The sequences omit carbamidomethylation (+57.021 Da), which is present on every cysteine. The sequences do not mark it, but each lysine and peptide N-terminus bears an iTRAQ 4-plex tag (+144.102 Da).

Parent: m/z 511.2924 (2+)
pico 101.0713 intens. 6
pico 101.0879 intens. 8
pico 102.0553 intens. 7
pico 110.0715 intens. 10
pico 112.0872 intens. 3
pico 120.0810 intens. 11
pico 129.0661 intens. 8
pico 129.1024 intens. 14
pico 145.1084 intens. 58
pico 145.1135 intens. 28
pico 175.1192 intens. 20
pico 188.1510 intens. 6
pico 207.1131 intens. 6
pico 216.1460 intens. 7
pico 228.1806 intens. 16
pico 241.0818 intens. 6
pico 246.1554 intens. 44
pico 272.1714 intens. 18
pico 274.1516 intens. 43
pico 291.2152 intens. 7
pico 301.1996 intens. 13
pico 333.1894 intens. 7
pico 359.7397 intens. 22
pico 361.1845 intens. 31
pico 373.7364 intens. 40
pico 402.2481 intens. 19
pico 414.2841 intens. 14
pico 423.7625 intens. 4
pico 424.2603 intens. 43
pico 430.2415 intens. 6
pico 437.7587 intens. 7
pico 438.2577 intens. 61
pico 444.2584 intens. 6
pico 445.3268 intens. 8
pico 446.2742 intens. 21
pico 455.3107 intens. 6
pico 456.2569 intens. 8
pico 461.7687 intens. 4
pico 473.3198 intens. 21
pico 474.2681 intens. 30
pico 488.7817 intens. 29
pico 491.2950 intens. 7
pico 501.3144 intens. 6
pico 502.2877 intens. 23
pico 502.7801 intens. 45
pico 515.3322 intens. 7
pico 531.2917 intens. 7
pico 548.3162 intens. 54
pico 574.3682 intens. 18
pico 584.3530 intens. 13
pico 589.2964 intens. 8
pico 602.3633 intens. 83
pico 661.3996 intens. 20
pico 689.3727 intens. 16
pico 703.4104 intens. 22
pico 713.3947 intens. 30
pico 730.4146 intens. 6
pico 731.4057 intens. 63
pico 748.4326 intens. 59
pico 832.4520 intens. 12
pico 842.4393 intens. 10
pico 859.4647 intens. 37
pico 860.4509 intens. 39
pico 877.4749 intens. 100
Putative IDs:
  EVSAEAK - 0.30
  SGLISTSGR - 0.15
  ESVAEAK - 0.05
Measured neutral mass: 1020.570 Da
What each peak is for the first candidate: 102.0553 [E immonium], 145.1084 [cleaved tag], 246.1554 [a1], 274.1516 [b1], 291.2152 [y1], 474.2681 [y3-NH3], 491.2950 [y3], 502.2877 [p-H2O++], 502.7801 [p-NH3++], 531.2917 [b4], 731.4057 [y6-NH3], 748.4326 [y6]

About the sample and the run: The sample comes from Mus musculus. Recorded for this sample: material: primary astrocytes; extract: singly phosphorylated peptides; fraction: 2. Protease for the digest: trypsin. These spectra were measured on Q Exactive.